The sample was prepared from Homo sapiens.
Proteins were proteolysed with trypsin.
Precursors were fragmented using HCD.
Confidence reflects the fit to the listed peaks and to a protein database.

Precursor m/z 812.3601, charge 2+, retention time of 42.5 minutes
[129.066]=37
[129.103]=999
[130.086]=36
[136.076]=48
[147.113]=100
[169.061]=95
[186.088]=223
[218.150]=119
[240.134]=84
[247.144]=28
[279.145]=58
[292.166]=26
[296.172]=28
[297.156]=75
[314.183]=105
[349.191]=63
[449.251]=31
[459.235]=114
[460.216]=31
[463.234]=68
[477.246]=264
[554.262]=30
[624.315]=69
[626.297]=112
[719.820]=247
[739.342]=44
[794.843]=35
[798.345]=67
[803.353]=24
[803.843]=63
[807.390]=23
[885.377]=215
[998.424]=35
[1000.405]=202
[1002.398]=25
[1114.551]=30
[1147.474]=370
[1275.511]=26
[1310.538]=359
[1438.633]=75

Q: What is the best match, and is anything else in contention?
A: GQKYFDSGDYNMAK (99%)

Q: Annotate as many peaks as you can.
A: 129.103 [y1-H2O]; 1147.474 [y10]; 1310.538 [y11]; 477.246 [b4]; 719.820 [y12 2+]; 186.088 [b2]; 885.377 [y8]; 1000.405 [y9]; 218.150 [y2]; 459.235 [b4-H2O]; 626.297 [y5]; 314.183 [b3]; 147.113 [y1]; 169.061 [b2-NH3]; 297.156 [b3-NH3]; 1438.633 [y12]; 624.315 [b5]; 463.234 [y4]; 798.345 [y7]; 803.843 [p-NH3 2+]; 349.191 [y3]; 136.076 [immonium Y]; 739.342 [b6]; 130.086 [y1-NH3]; 998.424 [b9]; 460.216 [b4-NH3]; 449.251 [a4]; 554.262 [int(KYFD)]; 296.172 [b3-H2O]; 292.166 [int(KY)]; 803.353 [p-H2O 2+]

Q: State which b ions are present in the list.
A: b2, b3, b4, b5, b6 and b9.